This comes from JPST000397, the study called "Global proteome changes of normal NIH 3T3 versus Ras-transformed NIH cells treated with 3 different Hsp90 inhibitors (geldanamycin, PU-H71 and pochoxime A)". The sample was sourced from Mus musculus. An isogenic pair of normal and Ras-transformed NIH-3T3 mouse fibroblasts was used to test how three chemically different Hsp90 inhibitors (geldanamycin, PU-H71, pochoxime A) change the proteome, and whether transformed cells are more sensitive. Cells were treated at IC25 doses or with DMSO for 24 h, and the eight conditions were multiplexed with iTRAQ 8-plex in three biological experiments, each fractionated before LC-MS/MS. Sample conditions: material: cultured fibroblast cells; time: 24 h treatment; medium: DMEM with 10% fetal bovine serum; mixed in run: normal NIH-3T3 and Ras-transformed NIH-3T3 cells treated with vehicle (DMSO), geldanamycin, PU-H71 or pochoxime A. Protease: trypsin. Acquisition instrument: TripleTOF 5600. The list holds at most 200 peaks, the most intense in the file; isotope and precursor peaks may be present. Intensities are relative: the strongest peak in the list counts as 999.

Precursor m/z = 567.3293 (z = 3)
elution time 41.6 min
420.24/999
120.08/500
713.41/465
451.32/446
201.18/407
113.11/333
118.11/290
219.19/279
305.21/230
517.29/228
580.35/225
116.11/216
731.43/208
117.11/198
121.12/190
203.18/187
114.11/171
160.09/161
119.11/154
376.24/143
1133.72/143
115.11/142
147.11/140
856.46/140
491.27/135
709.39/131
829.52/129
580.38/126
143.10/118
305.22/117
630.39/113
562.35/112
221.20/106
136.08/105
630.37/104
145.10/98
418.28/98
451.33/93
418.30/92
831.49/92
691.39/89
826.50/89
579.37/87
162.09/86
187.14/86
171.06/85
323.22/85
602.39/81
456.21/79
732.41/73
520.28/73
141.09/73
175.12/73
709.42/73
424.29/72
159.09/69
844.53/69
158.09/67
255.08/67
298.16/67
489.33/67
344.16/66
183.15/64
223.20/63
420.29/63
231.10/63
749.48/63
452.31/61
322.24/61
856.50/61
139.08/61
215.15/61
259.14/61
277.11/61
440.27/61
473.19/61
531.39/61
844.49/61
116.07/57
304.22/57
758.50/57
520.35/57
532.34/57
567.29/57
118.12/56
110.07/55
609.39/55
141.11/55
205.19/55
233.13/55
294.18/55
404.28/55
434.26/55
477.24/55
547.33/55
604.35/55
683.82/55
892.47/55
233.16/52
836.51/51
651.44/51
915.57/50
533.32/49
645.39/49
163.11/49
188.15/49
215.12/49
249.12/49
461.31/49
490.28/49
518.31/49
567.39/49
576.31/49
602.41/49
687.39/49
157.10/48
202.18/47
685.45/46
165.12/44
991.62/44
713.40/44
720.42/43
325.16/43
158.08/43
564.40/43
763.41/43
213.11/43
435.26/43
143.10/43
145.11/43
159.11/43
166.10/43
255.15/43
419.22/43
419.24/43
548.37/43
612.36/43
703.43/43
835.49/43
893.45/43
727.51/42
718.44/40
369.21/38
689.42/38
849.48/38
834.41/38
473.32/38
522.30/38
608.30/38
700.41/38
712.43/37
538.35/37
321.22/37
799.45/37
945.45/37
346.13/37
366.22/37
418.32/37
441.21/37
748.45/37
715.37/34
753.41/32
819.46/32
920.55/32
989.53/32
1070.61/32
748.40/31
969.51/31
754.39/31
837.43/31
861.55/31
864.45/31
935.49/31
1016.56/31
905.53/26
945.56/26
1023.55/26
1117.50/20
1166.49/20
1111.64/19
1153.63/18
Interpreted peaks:
451.32 → y(1) +K[+304.2054]
580.35 → y(2) +E
709.39 → y(3) +E
856.46 → y(4) +F
420.24 → b(1) +[+304.2054]-D
517.29 → b(2) +P
630.37 → b(3) +L
731.43 → b(4) +T
844.49 → b(5) +L
562.35 → y(2)-H2O
691.39 → y(3)-H2O
612.36 → b(3)-H2O
713.41 → b(4)-H2O
826.50 → b(5)-H2O
602.39 → a(3)
113.11 → reporter
114.11 → reporter
115.11 → reporter
116.11 → reporter
117.11 → reporter
118.11 → reporter
118.12 → reporter
119.11 → reporter
121.12 → reporter
Hits:
  [+304.2054]-DPLTLFEEK[+304.2054] [0.99]
Theoretical neutral mass: 1698.9654 Da | Error: +0.4 ppm | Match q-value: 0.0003 | Source protein: Glutamate--cysteine ligase catalytic subunit (Gclc, P97494)